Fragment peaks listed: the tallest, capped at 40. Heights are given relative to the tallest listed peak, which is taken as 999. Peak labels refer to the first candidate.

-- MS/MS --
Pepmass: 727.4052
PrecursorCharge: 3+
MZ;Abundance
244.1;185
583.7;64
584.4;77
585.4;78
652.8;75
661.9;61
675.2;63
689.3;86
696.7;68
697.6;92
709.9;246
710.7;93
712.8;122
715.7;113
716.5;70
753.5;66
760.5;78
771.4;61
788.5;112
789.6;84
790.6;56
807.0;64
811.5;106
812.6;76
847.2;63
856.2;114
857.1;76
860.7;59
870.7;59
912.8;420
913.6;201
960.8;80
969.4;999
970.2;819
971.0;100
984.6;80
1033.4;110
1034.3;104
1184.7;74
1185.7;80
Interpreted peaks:
m/z 244.1: y2
m/z 811.5: y7
m/z 960.8: y18 2+
m/z 788.5: b7
m/z 984.6: b9
m/z 1184.7: b11
m/z 856.2: b16 2+
m/z 912.8: b17 2+
m/z 969.4: b18 2+
m/z 1033.4: b19 2+
m/z 585.4: b5-H2O
m/z 771.4: b7-NH3
Ranked matches:
* FLVENGQPVTVGQPIMIIKP	fairly confident, 90%
Formula: C101H166N24O27S; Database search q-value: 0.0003; Source protein: Biotin carboxyl carrier protein of acetyl-CoA carboxylase (CHLRE_17g715250v5, A8JDA7); Position in protein: 209-228; Species: Chlamydomonas reinhardtii; Neutral mass: 2179.194 Da

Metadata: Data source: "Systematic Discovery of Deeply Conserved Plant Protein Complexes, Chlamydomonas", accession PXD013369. Taxonomy: Chlamydomonas reinhardtii. The sample: run type: fraction series; strain: UTEX 2337 (cell wall-less); material: whole cells; extract: nuclear extract (CelLytic PN kit); method: size exclusion fractionation (BioSep-SEC-s4000), Orbitrap Fusion; fraction: 34. The proteins underwent trypsin digestion. Fragments were measured at unit resolution, so match them within 0.5 m/z.